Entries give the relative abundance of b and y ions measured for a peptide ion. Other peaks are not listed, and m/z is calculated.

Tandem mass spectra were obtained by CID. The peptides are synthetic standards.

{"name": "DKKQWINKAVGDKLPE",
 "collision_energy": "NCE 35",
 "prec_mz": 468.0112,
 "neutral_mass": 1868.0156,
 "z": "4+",
 "mz_array": [148.060,186.616,229.459,243.650,244.129,245.113,301.163,319.519,329.674,343.685,347.866,357.533,358.197,371.545,372.224,379.208,395.228,400.227,404.568,414.727,423.575,457.248,461.917,478.774,486.292,500.283,504.616,521.296,535.796,542.638,556.814,574.661,585.337,592.338,601.319,606.348,634.859,658.341,685.377,686.362,692.373,749.407,756.420,757.409,799.446,813.454,828.446,913.489],
 "intensity_array": [9,3,3,9,6,61,5,2,12,5,3,19,9,20,8,9,91,14,38,42,14,17,38,3,8,14,23,33,100,70,36,55,20,27,16,9,8,64,12,6,11,3,9,19,3,5,5,2],
 "ion": ["y(1)+","b(3)++","b(5)+++","y(4)++","b(2)+","y(2)+","y(5)++","y(9)+++","y(6)++","b(5)++","b(8)+++","y(10)+++","y(3)+","b(9)+++","b(3)+","y(7)++","y(11)+++","b(6)++","b(10)+++","y(8)++","b(11)+++","b(7)++","b(12)+++","y(9)++","y(4)+","b(4)+","b(13)+++","b(8)++","y(10)++","y(14)+++","b(9)++","b(15)+++","y(15)+++","y(11)++","y(5)+","b(10)++","b(11)++","y(6)+","y(12)++","b(5)+","b(12)++","y(13)++","b(13)++","y(7)+","b(6)+","y(14)++","y(8)+","b(7)+"]}

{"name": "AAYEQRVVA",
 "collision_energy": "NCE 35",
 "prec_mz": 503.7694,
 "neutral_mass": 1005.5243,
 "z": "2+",
 "mz_array": [189.123,288.192,306.145,360.177,409.711,432.732,435.187,444.293,459.246,468.251,563.246,572.352,701.394,719.347,818.416,864.457,917.484],
 "intensity_array": [10,1,3,3,45,30,6,4,100,3,3,8,7,4,36,4,1],
 "ion": ["y(2)+","y(3)+","b(3)+","b(6)++","b(7)++","y(7)++","b(4)+","y(4)+","b(8)++","y(8)++","b(5)+","y(5)+","y(6)+","b(6)+","b(7)+","y(7)+","b(8)+"]}

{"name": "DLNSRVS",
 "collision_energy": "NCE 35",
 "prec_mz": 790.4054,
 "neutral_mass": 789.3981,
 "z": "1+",
 "mz_array": [430.193,448.251,562.294,586.294,675.378,685.363],
 "intensity_array": [2,2,4,29,100,22],
 "ion": ["b(4)+","y(4)+","y(5)+","b(5)+","y(6)+","b(6)+"]}

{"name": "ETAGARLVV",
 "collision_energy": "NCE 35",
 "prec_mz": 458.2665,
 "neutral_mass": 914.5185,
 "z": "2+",
 "mz_array": [217.155,231.098,243.674,302.135,330.239,343.221,350.193,359.156,393.745,399.727,430.193,486.340,557.377,586.294,614.398,685.436,699.378,798.447],
 "intensity_array": [25,7,3,4,10,50,3,18,4,100,21,34,6,4,16,24,7,31],
 "ion": ["y(2)+","b(2)+","y(4)++","b(3)+","y(3)+","y(7)++","b(7)++","b(4)+","y(8)++","b(8)++","b(5)+","y(4)+","y(5)+","b(6)+","y(6)+","y(7)+","b(7)+","b(8)+"]}